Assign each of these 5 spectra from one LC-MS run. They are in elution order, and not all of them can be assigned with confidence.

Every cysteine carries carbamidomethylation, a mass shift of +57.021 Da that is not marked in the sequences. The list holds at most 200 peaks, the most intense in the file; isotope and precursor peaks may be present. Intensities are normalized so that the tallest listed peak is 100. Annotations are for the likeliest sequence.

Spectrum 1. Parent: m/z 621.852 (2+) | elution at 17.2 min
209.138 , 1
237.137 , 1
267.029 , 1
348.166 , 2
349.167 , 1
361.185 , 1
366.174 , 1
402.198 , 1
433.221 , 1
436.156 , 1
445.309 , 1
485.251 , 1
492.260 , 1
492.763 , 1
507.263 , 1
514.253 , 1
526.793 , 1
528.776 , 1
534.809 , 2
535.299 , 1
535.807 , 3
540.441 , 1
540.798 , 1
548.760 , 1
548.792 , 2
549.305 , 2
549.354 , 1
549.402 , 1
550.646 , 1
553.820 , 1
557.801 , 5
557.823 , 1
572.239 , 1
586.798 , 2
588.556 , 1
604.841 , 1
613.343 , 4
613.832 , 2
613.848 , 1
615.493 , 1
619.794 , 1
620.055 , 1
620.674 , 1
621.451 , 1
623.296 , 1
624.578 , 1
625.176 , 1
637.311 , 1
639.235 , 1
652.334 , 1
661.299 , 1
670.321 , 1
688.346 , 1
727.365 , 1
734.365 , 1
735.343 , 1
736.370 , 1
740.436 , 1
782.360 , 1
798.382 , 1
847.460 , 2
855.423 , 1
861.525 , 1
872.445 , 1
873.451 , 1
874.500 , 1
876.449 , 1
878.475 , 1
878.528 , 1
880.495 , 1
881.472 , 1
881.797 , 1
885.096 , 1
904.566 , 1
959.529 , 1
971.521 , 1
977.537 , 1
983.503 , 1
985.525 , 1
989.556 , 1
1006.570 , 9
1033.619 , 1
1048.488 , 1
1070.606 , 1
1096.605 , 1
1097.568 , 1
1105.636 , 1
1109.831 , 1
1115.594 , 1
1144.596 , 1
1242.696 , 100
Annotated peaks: 209.14 = a2, 237.14 = b2, 348.17 = b3-H2O, 349.17 = b3-H2O+i, 366.17 = b3, 445.31 = y4, 492.26 = b8^2, 492.76 = b8^2+i, 548.79 = b9^2, 613.34 = prec-NH3^2, 613.85 = prec-NH3^2+i, 798.38 = b6, 855.42 = b7, 983.50 = b8, 989.56 = y8-NH3, 1006.57 = y8, 1096.61 = b9, 1105.64 = y9, 1242.70 = prec
Best candidate: HVEFREGKIK
How sure: 90%
Close rivals: nothing close
PTMs: none
Elemental formula: C56H91N17O15
Stretches of unproven order: F4-E6

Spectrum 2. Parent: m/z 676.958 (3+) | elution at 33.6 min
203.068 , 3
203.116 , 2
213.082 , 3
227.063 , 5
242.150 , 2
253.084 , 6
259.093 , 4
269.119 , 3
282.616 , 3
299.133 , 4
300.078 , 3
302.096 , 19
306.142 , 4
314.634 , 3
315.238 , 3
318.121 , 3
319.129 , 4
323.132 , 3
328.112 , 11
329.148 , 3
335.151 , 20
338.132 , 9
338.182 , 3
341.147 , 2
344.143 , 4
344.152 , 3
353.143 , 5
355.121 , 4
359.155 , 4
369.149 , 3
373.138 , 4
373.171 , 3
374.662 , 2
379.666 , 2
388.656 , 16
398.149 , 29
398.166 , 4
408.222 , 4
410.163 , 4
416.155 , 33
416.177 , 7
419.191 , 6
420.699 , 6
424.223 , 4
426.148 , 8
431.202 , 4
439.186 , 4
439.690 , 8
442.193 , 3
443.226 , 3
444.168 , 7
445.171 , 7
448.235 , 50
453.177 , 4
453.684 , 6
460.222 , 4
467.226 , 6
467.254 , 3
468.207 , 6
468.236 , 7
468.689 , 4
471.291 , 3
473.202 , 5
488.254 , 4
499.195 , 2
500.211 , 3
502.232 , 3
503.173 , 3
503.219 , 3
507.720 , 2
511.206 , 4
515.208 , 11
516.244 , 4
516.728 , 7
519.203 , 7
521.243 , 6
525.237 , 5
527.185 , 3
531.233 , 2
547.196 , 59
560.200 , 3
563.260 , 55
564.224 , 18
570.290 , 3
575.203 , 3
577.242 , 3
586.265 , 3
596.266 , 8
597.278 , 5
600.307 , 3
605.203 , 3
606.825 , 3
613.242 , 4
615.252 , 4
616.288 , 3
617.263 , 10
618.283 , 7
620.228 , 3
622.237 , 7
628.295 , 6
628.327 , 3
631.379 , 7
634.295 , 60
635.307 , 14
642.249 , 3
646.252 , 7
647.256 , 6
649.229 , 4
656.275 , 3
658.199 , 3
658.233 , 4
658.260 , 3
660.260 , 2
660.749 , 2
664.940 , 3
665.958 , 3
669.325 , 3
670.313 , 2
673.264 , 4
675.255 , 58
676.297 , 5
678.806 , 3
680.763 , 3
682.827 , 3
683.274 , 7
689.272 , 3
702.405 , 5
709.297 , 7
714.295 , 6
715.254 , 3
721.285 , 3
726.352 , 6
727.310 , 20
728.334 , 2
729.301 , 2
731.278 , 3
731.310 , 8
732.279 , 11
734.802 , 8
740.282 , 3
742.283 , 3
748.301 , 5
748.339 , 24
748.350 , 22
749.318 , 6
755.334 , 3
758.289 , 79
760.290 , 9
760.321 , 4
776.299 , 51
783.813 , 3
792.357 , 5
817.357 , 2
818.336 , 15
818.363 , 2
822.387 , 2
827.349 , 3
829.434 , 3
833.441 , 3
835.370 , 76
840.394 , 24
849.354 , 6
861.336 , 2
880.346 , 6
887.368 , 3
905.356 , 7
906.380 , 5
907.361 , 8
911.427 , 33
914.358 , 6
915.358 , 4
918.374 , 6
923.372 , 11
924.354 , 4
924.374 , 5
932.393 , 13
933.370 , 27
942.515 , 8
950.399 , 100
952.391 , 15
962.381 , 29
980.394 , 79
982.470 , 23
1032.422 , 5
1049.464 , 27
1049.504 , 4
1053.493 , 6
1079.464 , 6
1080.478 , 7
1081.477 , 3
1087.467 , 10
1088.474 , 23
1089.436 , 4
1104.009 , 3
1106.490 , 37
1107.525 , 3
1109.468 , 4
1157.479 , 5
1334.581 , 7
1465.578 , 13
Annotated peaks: 306.14 = int TFG, 318.12 = y2-NH3, 335.15 = y2, 338.13 = b5^2, 359.16 = int GVDS, 388.66 = b6^2, 398.15 = b3-H2O, 416.16 = b3, 416.18 = int VDSN, 419.19 = int FGVD, 431.20 = y3-NH3, 448.24 = y3, 516.73 = y9-NH3^2, 519.20 = a4, 525.24 = y9^2, 531.23 = b9-H2O^2, 547.20 = b4, 563.26 = y4, 616.29 = y5-H2O, 617.26 = y5-NH3, 618.28 = y11-H2O^2, 634.30 = y5, 647.26 = a5, 658.23 = b5-NH3, 675.26 = b5, 689.27 = b12-H2O^2, 731.31 = y6-NH3, 748.34 = y6, 758.29 = b6-H2O, 776.30 = b6, 817.36 = y7-H2O, 818.34 = y7-NH3, 818.36 = y7-H2O+i, 835.37 = y7, 905.36 = b7-H2O, 923.37 = b7, 924.37 = b7+i, 932.39 = y8-H2O, 933.37 = y8-NH3, 950.40 = y8, 952.39 = a8, 962.38 = b8-H2O, 980.39 = b8, 1049.46 = y9, 1079.46 = b9, 1088.47 = y10-H2O, 1106.49 = y10
Best candidate: HDYMQTFGVDSNADICR
How sure: 99%
Close rivals: nothing close
PTMs: only the fixed ones
Elemental formula: C84H125N25O30S2
Stretches of unproven order: H1-Y3, C16-R17

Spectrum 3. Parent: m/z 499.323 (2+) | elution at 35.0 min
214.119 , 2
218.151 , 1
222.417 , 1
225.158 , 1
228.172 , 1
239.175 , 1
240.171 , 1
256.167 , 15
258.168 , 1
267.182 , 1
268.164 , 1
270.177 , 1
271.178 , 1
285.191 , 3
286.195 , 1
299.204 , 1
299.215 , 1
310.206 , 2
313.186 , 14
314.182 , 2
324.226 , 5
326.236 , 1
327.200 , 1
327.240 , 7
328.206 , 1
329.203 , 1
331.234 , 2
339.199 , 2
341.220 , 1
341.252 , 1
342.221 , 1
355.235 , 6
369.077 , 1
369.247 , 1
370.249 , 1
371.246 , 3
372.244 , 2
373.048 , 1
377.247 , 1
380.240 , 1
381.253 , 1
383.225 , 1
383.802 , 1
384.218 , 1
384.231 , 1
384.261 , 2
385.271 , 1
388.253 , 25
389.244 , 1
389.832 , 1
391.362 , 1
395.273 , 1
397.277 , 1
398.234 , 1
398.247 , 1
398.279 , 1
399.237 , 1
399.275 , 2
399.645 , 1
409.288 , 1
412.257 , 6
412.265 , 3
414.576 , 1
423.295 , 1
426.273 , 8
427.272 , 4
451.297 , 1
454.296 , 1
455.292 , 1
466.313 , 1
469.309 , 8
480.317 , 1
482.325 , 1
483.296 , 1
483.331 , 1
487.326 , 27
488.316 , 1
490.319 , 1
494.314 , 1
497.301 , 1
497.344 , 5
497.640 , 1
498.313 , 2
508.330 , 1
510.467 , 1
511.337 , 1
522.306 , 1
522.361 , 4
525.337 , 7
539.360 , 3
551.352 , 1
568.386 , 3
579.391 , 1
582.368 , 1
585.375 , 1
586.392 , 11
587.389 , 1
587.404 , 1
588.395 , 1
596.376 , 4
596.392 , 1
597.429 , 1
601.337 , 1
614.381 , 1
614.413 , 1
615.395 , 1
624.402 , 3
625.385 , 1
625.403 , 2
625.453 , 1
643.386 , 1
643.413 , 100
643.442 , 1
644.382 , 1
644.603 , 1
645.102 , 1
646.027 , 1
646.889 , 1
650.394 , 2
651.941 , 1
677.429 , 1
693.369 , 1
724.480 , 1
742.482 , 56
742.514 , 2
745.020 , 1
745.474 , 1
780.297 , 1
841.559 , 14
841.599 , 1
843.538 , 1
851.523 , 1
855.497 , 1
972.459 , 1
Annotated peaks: 218.15 = y2, 228.17 = a3, 256.17 = b3, 285.19 = y6-NH3^2, 313.19 = int GVVG, 327.24 = a4, 331.23 = y3, 341.22 = int VGIA, 355.24 = b4, 370.25 = y4-H2O, 384.26 = a5, 388.25 = y4, 412.26 = b5, 487.33 = y5, 490.32 = prec-H2O^2, 586.39 = y6, 643.41 = y7, 742.48 = y8, 841.56 = y9, 851.52 = b10
Best candidate: GVVVGVVGIAK
How sure: 99%
Close rivals: nothing close
PTMs: none
Elemental formula: C46H84N12O12
Stretches of unproven order: G1-V2

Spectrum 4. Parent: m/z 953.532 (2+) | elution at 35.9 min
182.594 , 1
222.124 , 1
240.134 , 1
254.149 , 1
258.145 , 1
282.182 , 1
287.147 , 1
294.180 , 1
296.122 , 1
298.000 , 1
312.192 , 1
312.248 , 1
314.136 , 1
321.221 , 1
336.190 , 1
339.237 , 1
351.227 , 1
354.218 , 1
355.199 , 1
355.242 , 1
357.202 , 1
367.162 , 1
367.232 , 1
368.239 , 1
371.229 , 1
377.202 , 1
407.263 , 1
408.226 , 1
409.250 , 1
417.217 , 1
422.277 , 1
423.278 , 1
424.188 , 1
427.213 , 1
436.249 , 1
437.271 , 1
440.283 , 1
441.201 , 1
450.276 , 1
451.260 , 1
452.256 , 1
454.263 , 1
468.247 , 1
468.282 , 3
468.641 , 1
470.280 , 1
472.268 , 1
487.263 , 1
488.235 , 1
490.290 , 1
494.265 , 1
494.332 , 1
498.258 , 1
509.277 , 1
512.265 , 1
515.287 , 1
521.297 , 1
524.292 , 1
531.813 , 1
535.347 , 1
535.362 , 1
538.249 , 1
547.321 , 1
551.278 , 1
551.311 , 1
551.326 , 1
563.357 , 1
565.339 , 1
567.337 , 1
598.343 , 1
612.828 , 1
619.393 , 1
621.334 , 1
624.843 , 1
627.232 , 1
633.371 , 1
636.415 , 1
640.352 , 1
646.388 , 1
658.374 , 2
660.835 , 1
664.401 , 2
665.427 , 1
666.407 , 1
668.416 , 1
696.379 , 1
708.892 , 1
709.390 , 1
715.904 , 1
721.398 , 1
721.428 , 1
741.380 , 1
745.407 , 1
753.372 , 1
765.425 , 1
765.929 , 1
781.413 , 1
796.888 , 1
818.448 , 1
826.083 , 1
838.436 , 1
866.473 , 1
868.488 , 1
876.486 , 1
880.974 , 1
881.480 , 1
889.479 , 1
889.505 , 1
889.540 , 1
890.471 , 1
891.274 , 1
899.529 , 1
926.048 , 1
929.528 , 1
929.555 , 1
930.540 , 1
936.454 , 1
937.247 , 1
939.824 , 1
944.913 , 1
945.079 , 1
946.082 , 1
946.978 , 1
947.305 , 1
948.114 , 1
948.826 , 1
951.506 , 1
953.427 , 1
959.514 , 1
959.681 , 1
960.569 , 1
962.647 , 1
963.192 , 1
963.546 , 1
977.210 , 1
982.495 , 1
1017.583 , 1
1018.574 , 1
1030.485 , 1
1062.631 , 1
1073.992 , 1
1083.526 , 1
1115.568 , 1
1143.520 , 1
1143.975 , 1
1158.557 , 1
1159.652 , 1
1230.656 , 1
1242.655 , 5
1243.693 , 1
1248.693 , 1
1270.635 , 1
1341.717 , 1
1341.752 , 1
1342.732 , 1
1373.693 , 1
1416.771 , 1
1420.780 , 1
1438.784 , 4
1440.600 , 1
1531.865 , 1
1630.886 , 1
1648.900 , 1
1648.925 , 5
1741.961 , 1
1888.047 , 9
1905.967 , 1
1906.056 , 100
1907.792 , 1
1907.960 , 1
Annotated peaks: 240.13 = b2-H2O, 258.15 = b2, 355.20 = b3, 377.20 = y3, 440.28 = a4, 450.28 = b4-H2O, 451.26 = b4-NH3, 468.28 = b4, 472.27 = y4-H2O, 490.29 = y4, 547.32 = b5-H2O, 565.34 = b5, 612.83 = y12-H2O^2, 624.84 = b12^2, 646.39 = b6-H2O, 658.37 = y6, 664.40 = b6, 708.89 = b14^2, 709.39 = b14^2+i, 745.41 = y7, 765.43 = b15^2, 765.93 = b15^2+i, 929.53 = y9, 930.54 = y9+i, 959.51 = b9-H2O, 1230.66 = b12-H2O, 1242.66 = y12, 1248.69 = b12, 1341.72 = y13, 1416.77 = b14, 1420.78 = y14-H2O, 1438.78 = y14, 1630.89 = b16, 1648.93 = y16, 1741.96 = b17-H2O, 1906.06 = prec
Best candidate: EKPLPVPESIASPALTEK
How sure: 60%
Close rivals: nothing close

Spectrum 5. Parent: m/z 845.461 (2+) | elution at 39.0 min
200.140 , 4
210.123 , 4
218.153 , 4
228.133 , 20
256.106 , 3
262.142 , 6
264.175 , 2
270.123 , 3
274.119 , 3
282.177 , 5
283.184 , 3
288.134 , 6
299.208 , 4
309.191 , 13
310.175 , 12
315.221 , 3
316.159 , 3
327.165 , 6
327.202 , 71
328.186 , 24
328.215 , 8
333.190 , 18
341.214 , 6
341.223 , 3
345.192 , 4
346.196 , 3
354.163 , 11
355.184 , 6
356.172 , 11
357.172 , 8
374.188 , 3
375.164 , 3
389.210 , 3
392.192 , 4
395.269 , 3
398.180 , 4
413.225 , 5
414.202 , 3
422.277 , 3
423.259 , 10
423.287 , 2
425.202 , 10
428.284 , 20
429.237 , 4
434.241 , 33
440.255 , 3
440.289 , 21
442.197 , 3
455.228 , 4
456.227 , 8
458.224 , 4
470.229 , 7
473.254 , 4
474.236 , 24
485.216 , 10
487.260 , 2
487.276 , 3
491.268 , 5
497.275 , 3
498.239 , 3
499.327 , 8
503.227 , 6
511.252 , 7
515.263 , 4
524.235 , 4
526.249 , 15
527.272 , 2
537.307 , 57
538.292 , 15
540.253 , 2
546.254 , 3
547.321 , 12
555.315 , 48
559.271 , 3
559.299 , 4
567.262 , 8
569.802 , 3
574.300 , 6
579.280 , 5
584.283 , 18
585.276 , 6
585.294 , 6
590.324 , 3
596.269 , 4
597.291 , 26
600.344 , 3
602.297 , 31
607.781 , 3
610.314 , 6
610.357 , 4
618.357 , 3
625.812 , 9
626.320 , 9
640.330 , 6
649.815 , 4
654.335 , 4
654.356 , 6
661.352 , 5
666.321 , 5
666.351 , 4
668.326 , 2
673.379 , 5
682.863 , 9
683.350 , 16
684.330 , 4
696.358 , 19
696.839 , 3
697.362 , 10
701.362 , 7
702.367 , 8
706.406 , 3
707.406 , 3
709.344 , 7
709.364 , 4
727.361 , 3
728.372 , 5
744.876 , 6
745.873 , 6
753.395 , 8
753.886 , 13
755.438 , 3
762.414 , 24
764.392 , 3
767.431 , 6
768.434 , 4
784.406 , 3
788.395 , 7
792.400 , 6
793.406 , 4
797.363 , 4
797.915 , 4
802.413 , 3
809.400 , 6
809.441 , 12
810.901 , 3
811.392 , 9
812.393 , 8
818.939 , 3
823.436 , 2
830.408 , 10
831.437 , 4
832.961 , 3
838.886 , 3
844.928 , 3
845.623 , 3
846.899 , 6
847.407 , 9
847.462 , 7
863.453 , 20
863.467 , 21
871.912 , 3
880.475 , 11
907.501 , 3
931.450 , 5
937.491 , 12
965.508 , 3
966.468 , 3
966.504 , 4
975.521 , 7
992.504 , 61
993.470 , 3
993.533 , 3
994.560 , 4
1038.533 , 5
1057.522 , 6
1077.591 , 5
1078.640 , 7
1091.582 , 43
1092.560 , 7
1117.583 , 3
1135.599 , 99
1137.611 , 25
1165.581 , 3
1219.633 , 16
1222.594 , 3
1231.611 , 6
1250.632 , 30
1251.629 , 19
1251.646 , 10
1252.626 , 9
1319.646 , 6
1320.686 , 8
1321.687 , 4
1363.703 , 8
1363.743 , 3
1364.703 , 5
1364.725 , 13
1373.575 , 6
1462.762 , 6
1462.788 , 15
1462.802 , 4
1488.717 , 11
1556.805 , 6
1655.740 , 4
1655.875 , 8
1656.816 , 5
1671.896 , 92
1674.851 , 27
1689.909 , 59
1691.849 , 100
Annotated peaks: 200.14 = a2, 210.12 = b2-H2O, 228.13 = b2, 262.14 = y2, 299.21 = a3, 309.19 = b3-H2O, 310.18 = b3-NH3, 327.17 = int PTGA, 327.20 = b3, 328.19 = int VID, 422.28 = b4-H2O, 423.26 = b4-NH3, 425.20 = y3, 440.29 = b4, 526.25 = y4, 537.31 = b5-H2O, 538.29 = b5-NH3, 555.32 = b5, 559.30 = y11-H2O^2, 579.28 = y5-H2O, 597.29 = y5, 625.81 = y12^2, 696.36 = y6, 697.36 = y6+i, 792.40 = y7-NH3, 793.41 = y7-NH3+i, 809.44 = y7, 863.45 = y8-NH3, 863.47 = b9-H2O, 880.48 = y8, 937.49 = y9, 994.56 = b10, 1038.53 = y10, 1117.58 = y11-H2O, 1135.60 = y11, 1250.63 = y12, 1251.63 = y12+i, 1251.65 = y12+i, 1252.63 = y12+2i, 1363.70 = y13, 1364.70 = y13+i, 1462.79 = y14, 1689.91 = prec
Best candidate: QVVIDPTGAIVATYDK
How sure: 99%
Close rivals: nothing close
PTMs: none
Elemental formula: C76H124N18O25
Stretches of unproven order: Q1-V2, D15-K16

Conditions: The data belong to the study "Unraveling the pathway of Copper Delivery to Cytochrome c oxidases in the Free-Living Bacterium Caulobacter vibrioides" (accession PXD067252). Organism of origin: Caulobacter vibrioides NA1000. Conditions of this sample: strain: NA1000; material: whole cells. The protease here was trypsin. Instrument = timsTOF Pro.